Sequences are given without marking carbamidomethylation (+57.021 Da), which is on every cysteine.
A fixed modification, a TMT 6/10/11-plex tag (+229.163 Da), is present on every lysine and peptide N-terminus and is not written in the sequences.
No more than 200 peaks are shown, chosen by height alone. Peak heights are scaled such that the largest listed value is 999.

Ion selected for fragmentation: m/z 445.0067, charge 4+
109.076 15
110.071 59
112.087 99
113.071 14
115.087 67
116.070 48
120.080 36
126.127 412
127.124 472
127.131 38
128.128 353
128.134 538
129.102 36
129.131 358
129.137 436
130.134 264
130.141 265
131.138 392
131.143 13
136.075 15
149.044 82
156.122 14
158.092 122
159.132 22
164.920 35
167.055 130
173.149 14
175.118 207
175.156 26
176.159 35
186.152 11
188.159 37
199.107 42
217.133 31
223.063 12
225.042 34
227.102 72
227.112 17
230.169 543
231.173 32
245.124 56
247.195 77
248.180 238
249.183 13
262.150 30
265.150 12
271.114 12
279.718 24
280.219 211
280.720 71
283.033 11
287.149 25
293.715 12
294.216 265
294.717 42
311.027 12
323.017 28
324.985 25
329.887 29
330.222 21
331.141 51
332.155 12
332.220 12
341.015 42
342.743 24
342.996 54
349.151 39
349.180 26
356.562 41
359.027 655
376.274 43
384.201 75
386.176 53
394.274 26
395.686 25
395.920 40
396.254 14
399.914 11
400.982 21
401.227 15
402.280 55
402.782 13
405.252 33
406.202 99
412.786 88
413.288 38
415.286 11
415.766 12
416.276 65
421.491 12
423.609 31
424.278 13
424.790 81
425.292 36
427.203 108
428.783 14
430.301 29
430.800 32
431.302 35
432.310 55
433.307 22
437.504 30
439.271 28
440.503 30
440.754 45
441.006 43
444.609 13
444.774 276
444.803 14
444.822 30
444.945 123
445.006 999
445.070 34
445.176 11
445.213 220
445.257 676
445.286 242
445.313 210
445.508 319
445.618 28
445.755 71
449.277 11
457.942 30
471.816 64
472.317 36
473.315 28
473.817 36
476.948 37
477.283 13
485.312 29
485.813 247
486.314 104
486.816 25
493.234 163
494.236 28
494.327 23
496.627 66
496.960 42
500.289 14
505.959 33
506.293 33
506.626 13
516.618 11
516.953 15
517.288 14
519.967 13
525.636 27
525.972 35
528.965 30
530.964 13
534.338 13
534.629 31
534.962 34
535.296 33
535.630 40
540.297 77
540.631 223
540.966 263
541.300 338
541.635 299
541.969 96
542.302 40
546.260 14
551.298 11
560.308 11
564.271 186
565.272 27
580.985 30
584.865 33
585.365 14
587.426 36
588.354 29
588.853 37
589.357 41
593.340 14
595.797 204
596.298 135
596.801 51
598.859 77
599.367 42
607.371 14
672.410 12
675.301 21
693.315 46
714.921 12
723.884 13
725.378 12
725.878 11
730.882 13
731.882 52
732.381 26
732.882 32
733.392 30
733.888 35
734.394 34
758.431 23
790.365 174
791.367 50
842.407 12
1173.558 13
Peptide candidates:
- KPFRPEASGSSR	confident, 99%
Modifications: only the fixed ones
Molecular formula: C72[13C]8H131N21[15N]2O22
Calculated mass: 1776.0048 Da
Precursor error: -4.0 ppm
Bonds covered: 11 of 11
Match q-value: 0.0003
From protein: Chromodomain-helicase-DNA-binding protein 2 (Chd2, E9PZM4)
Position in protein: 1577-1588
Taxon: Mus musculus
Precursor neutral mass: 1775.998 Da
Fragment assignments: 445.006 -> parent++++, 230.169 -> whole tag, 128.134 -> reporter ion, 127.124 -> reporter ion, 129.137 -> reporter ion, 126.127 -> reporter ion, 131.138 -> reporter ion, 129.131 -> reporter ion, 128.128 -> reporter ion, 130.141 -> reporter ion, 294.216 -> b1++, 130.134 -> reporter ion, 485.813 -> b4-NH3++, 175.118 -> y1+, 595.797 -> y11++, 564.271 -> y6+, 790.365 -> y8+, 493.234 -> y5+, 596.298 -> y11++ iso1, 158.092 -> y1-NH3+, 486.314 -> b4-NH3++ iso1, 112.087 -> imm. R-NH3, 406.202 -> y4+, 598.859 -> b6-NH3++, 416.276 -> b3++, 245.124 -> y2-NH3+, 596.801 -> y11++ iso2, 791.367 -> y8+ iso1, 693.315 -> y7+, 440.754 -> parent-NH3++++, 441.006 -> parent-NH3++++ iso1, 294.717 -> b1++ iso1, 127.131 -> reporter ion, 476.948 -> b9+++, 587.426 -> b1+, 120.080 -> imm. F, 506.293 -> b10+++ iso1, 505.959 -> b10+++, 405.252 -> b6+++, 231.173 -> whole tag iso1, 262.150 -> y2+, 457.942 -> b8+++, 440.503 -> parent-H2O++++, 329.887 -> b4+++, 494.236 -> y5+ iso1, 565.272 -> y6+ iso1, 349.180 -> y3+, 395.686 -> y8++, 486.816 -> b4-NH3++ iso2, 342.743 -> b2++, 494.327 -> b4++, 758.431 -> b10++, 330.222 -> b4+++ iso1, 675.301 -> y7-H2O+, 401.227 -> int PFR, 607.371 -> b6++, 546.260 -> y6-H2O+, 131.143 -> reporter ion, 477.283 -> b9+++ iso1, 534.338 -> b5-NH3++, 506.626 -> b10+++ iso2, 1173.558 -> y11-NH3+, 332.155 -> y3-NH3+, 714.921 -> b9++

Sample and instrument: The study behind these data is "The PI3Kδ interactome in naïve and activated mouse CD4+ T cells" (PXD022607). Sample organism: Mus musculus. Streptavidin pull-down of p110δ-AviTag or control from lysates; in-gel trypsin digestion; TMT10plex labelling; high-pH reversed-phase fractionation; nLC-MS/MS on Q Exactive Plus with HCD. Experimental condition: material: CD4+ T cell blasts; extract: streptavidin affinity purification; mixed: p110δ-AviTag vs control pull-down, unstimulated vs TCR-stimulated. Digestion enzyme: trypsin. Which instrument and fragmentation? Q Exactive Plus and HCD.